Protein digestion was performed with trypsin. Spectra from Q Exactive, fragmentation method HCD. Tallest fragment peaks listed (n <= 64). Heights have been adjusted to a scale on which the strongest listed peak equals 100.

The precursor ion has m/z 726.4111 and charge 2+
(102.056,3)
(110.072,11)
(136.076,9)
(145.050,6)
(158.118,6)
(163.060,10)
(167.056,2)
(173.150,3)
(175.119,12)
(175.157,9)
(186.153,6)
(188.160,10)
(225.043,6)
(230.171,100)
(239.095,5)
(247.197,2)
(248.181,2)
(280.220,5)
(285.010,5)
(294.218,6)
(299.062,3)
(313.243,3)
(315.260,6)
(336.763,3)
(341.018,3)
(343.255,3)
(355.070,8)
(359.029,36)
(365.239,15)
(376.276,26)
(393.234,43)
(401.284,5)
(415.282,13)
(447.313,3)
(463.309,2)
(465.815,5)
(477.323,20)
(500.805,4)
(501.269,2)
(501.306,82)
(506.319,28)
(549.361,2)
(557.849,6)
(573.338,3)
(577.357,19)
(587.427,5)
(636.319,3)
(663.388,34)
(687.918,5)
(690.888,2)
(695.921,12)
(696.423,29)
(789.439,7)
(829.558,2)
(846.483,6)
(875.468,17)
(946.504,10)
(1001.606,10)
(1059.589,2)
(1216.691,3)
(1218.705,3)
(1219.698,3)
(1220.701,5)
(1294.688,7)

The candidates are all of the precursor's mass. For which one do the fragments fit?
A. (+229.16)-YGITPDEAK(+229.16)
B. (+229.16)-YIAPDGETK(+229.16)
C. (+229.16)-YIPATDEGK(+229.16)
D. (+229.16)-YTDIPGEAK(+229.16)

(+229.16)-YIAPDGETK(+229.16), candidate B.

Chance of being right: 0.99
Interpreted peaks: immonium E = 102.056, immonium Y = 136.076, whole tag = 230.171, a1 = 365.239, y1 = 376.276, b1 = 393.234, y2 = 477.323, b2 = 506.319, a3 = 549.361, b3 = 577.357, y4 = 663.388, b5 = 789.439, y6 = 875.468, y7 = 946.504, y8 = 1059.589